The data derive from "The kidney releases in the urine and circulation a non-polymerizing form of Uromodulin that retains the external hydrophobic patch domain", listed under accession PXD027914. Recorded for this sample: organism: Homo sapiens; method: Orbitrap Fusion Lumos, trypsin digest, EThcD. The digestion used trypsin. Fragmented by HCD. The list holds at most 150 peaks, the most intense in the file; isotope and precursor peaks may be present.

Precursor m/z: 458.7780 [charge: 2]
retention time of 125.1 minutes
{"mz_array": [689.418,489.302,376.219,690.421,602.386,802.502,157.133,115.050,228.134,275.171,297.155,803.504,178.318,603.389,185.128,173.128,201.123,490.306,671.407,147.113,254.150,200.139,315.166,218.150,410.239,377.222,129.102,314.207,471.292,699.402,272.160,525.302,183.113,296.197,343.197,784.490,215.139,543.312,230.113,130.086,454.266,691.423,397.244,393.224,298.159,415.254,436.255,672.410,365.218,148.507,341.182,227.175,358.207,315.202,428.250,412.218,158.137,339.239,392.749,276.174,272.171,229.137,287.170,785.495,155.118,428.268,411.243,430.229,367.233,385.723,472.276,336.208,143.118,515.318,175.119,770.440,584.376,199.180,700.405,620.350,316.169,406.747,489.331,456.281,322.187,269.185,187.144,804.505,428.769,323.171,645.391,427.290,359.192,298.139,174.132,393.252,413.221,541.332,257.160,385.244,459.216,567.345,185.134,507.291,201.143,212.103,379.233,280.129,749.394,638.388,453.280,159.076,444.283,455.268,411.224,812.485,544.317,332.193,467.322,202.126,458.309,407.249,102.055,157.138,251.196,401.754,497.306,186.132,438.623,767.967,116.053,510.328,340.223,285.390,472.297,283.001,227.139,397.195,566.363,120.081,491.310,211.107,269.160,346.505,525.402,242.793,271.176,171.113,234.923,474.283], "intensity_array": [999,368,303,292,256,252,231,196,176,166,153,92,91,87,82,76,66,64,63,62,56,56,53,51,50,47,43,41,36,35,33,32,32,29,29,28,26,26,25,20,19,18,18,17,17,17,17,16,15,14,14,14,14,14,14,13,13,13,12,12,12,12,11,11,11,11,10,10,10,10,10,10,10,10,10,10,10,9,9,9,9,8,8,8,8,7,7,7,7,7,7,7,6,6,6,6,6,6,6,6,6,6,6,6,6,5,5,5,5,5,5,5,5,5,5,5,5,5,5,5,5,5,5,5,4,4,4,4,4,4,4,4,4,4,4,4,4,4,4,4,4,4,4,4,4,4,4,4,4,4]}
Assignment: (carb)-ALSLLTGAK, probability 0.85; another sequence or form, probability 0.15
Modifications: carbamylation on the N-terminus; Elemental formula: C40H73N11O13; Mass error: +2.7 ppm; Matched intensity: 81%; Backbone bonds with an ion: 8 of 8; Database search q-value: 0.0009; Measured neutral mass: 915.541 Da
Interpreted peaks:
* 147.11 = y1
* 218.15 = y2
* 275.17 = y3
* 376.22 = y4
* 489.30 = y5
* 602.39 = y6
* 689.42 = y7
* 802.50 = y8
* 401.75 = y8++
* 115.05 = b1
* 228.13 = b2
* 315.17 = b3
* 428.25 = b4
* 541.33 = b5
* 699.40 = b7
* 770.44 = b8
* 129.10 = y1-H2O
* 130.09 = y1-NH3
* 201.12 = y2-NH3
* 257.16 = y3-H2O
* 358.21 = y4-H2O
* 359.19 = y4-NH3
* 471.29 = y5-H2O
* 472.28 = y5-NH3
* 584.38 = y6-H2O
* 671.41 = y7-H2O
* 336.21 = y7-H2O++
* 784.49 = y8-H2O
* 392.75 = y8-H2O++
* 297.16 = b3-H2O
* 410.24 = b4-H2O
* 200.14 = a2
* 287.17 = a3
* 159.08 = internal TG
* 187.14 = internal LT-CO
* 199.18 = internal LL-CO
* 212.10 = internal TGA-H2O
* 215.14 = internal LT
* 227.18 = internal LL
* 230.11 = internal TGA
* 254.15 = internal LTG-H2O
* 272.16 = internal LTG
* 296.20 = internal LSL-H2O
* 314.21 = internal LSL
* 343.20 = internal LTGA
* 385.24 = internal LLTG
* 415.25 = internal SLLT
* 427.29 = internal LSLL
* 116.05 = b1 isotope
* 201.14 = a2 isotope
* 202.13 = y2-NH3 isotope
* 229.14 = b2 isotope
* 276.17 = y3 isotope
* 298.16 = b3-H2O isotope
* 316.17 = b3 isotope
* 377.22 = y4 isotope
* 393.25 = y8-H2O++ isotope
* 411.24 = b4-H2O isotope
* 472.30 = y5-H2O isotope
* 490.31 = y5 isotope
* 491.31 = y5 2nd isotope
* 603.39 = y6 isotope
* 672.41 = y7-H2O isotope
* 690.42 = y7 isotope
* 691.42 = y7 2nd isotope
* 700.41 = b7 isotope
* 785.50 = y8-H2O isotope
* 803.50 = y8 isotope
* 804.51 = y8 2nd isotope